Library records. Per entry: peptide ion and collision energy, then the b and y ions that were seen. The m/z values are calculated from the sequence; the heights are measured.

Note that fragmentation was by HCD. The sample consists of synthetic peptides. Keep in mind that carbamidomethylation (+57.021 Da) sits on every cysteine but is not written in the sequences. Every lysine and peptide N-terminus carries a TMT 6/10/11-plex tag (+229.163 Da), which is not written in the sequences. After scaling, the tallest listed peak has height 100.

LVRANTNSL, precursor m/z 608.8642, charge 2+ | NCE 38
132.1019	35	y1
219.1339	85	y2
333.1768	8	y3
335.2341	9	b4^2+
343.2543	60	b1
392.2556	28	b5^2+
434.2245	21	y4
442.3227	48	b2
442.7794	19	b6^2+
499.8009	100	b7^2+
543.3169	82	b8^2+
598.4238	9	b3
619.3046	2	y6
669.4609	6	b4
775.4057	9	y7
783.5038	4	b5
874.4741	27	y8
998.5944	12	b7
1085.6265	3	b8

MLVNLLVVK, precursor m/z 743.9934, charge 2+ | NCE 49
361.2107	100	b1
376.2757	43	y1
474.2948	66	b2
475.3441	21	y2
573.3632	32	b3
574.4125	10	y3
687.4061	50	b4
800.4902	26	b5
1012.6426	7	b7

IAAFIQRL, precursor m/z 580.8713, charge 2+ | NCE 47
132.1019	4	y1
288.2030	7	y2
343.2543	32	b1
414.2914	42	b2
416.2616	9	y3
485.3285	100	b3
515.3240	1	b7^2+
529.3456	2	y4
632.3969	66	b4
676.4141	2	y5
745.4810	9	b5
747.4512	3	y6
818.4883	15	y7

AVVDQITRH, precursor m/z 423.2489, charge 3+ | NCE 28
156.0768	24	y1
207.1164	4	y3^2+
263.6584	5	y4^2+
301.2073	15	b1
312.1779	6	y2
327.6877	4	y5^2+
385.2012	6	y6^2+
400.2757	100	b2
413.2256	81	y3
499.3441	49	b3
526.3096	42	y4
556.8349	14	b8^2+
614.3711	55	b4
654.3682	12	y5
742.4297	27	b5
769.3951	10	y6
855.5137	1	b6

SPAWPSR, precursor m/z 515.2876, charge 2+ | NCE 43
175.1190	78	y1
262.1510	4	y2
317.2022	63	b1
357.1901	2	y6^2+
359.2037	38	y3
485.2921	100	b3
545.2831	11	y4
616.3202	7	y5
671.3714	28	b4
713.3729	32	y6